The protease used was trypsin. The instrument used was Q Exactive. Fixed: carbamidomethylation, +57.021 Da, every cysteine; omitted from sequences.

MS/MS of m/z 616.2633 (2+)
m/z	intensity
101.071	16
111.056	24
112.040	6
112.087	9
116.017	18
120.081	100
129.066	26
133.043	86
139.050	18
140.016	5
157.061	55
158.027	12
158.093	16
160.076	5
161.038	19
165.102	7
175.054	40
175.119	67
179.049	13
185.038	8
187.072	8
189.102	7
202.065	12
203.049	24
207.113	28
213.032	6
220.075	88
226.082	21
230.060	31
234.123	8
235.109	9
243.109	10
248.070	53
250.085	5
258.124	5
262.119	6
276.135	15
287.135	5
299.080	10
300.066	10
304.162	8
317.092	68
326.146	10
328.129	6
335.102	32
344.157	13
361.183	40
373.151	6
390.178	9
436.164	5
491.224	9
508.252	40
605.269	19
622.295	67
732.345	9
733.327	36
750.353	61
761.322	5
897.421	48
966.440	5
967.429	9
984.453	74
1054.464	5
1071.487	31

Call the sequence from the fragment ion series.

The 2+ precursor ion, m/z 616.2633, has neutral mass 1230.512 Da.

With water plus a proton (19.018) as the starting point, the y ladder from the C-terminus reads:
y1 175.119: +156.101 = R
y2 304.162: +129.043 = E
y3 361.183: +57.021 = G
y4 508.252: +147.069 = F
y5 622.295: +114.043 = N
y6 750.353: +128.058 = Q
y7 897.421: +147.068 = F
y8 984.453: +87.032 = S
y9 1071.487: +87.034 = S
The gap from the last y ion to the whole peptide (MH+) is 160.03, which corresponds to C(+57.02)

b ions: N-terminus first, starting mass one proton (1.007):
b2 248.070: +247.063 = a gap that fits C(+57.02) + S (order open)
b3 335.102: +87.032 = S

The peptide that matches is CSSFQNFGER, with a calculated mass of 1230.509 Da.

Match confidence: 0.99
Fragment annotation: 101.071 -> Q immonium, 112.087 -> R-NH3 immonium, 120.081 -> F immonium, 133.043 -> a1, 158.093 -> y1-NH3, 175.119 -> y1, 187.072 -> GE internal, 207.113 -> SF-CO internal, 220.075 -> a2, 230.060 -> b2-H2O, 234.123 -> NF-CO internal, 235.109 -> SF internal, 243.109 -> QN internal, 248.070 -> b2, 262.119 -> NF internal, 276.135 -> FQ internal, 287.135 -> y2-NH3, 304.162 -> y2, 317.092 -> b3-H2O, 335.102 -> b3, 344.157 -> y3-NH3, 361.183 -> y3, 390.178 -> FQN internal, 491.224 -> y4-NH3, 508.252 -> y4, 605.269 -> y5-NH3, 622.295 -> y5, 732.345 -> y6-H2O, 733.327 -> y6-NH3, 750.353 -> y6, 897.421 -> y7, 966.440 -> y8-H2O, 967.429 -> y8-NH3, 984.453 -> y8, 1054.464 -> y9-NH3, 1071.487 -> y9